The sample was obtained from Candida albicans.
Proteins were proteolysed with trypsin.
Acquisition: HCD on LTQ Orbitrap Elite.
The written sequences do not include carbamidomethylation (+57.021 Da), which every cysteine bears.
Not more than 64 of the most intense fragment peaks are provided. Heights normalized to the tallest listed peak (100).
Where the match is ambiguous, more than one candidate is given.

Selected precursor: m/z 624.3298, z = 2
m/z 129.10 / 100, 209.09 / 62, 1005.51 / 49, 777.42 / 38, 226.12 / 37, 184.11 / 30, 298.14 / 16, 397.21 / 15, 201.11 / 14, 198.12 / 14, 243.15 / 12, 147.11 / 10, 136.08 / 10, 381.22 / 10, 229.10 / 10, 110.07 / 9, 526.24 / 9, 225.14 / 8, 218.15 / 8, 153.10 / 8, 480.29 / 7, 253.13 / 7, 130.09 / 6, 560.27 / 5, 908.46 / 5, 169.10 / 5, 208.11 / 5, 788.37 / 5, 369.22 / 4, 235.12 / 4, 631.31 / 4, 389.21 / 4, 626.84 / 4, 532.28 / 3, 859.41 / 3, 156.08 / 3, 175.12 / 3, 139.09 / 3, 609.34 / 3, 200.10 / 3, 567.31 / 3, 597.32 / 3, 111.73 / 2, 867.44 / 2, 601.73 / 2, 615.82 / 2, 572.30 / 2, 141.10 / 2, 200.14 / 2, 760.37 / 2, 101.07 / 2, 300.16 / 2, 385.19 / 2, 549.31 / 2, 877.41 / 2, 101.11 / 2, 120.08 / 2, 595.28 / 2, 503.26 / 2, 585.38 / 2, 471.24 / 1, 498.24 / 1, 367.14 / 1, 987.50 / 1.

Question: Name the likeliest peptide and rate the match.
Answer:
- NKPMPAEVYAK: 99%

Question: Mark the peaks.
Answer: 129.10 y1-18; 1005.51 y9; 777.42 y7; 226.12 b2-17; 298.14 int. PAE; 397.21 int. PAEV; 243.15 b2; 147.11 y1; 136.08 immonium Y; 381.22 y3; 526.24 int. PMPAE; 225.14 b2-18; 218.15 y2; 480.29 y4; 130.09 y1-17; 560.27 int. PAEVY; 908.46 y8; 631.31 int. PAEVYA; 389.21 y7^2; 567.31 y10^2; 867.44 b8; 615.82 prec-17^2; 200.14 y2-18; 300.16 int. AEV; 101.11 immonium K; 503.26 y9^2; 471.24 b4; 987.50 y9-18